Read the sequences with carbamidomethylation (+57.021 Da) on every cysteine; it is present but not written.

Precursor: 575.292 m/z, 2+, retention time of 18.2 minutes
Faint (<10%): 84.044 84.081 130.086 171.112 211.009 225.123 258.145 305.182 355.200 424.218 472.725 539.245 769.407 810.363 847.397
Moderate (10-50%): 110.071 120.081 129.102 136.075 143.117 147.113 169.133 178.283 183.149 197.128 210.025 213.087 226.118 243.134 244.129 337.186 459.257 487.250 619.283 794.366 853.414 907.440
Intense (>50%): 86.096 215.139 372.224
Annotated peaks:
147.113	y(1)
372.224	y(3)
487.250	y(4)
794.366	y(7)
243.134	b(2)
129.102	y(1)-H2O
130.086	y(1)-NH3
258.145	y(2)-NH3
355.200	y(3)-NH3
225.123	b(2)-H2O
215.139	a(2)
143.117	internal-LG-CO
171.112	internal-LG
213.087	internal-DP
226.118	internal-PQ
84.044	immonium E-H2O
84.081	immonium K-NH3
86.096	immonium L/I
136.075	immonium Y
Leading candidate: ELLGSYDPQK
How sure: secure
Modifications: none | Elemental formula: C51H80N12O18 | Monoisotopic mass: 1148.5714 Da | Explained intensity: 63% | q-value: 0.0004 | Residues the ladder does not order: E1-L2, G4-Y6, P8-Q9

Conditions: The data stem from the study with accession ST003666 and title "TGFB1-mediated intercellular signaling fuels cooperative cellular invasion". The material is from Homo sapiens. The study asks how leader and follower cell subpopulations, isolated from a collectively invading cancer cell population by image-guided selection (SaGA), communicate during cooperative invasion. Conditioned media from the two subpopulations were compared by label-free proteomics to define differences in their secreted proteins. Conditioned media from leader and follower cultures; label-free LC-MS/MS proteomics on Orbitrap Fusion Lumos, searched against human UniProtKB/Swiss-Prot. The protease here was trypsin. Recorded with HCD fragmentation (instrument: Thermo Orbitrap Fusion Lumos Tribrid).